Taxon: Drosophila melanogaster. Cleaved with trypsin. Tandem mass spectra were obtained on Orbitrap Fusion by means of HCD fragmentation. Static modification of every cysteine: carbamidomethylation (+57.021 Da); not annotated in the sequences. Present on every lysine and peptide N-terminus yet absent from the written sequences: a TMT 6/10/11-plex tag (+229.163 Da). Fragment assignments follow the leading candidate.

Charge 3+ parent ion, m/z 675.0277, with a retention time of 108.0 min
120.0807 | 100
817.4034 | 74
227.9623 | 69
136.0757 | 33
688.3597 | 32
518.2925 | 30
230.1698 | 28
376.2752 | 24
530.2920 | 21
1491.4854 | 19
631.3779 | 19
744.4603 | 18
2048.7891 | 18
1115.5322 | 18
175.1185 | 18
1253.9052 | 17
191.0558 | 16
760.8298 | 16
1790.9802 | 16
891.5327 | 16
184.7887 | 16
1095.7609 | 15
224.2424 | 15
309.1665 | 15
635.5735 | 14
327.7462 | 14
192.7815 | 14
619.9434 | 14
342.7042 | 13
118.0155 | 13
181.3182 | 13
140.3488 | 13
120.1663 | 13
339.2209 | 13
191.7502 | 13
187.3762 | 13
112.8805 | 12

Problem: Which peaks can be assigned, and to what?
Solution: y(1) +R at 175.1185; y(4) +EIT at 518.2925; y(5) +I at 631.3779; y(6) +L at 744.4603; y(7) +F at 891.5327; b(2) +WN at 530.2920; b(4) +SA at 688.3597; b(5) +E at 817.4034; imm F at 120.0807; intact tag at 230.1698

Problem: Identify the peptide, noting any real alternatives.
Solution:
1) WNSAELDSFLIEITR, probability 99%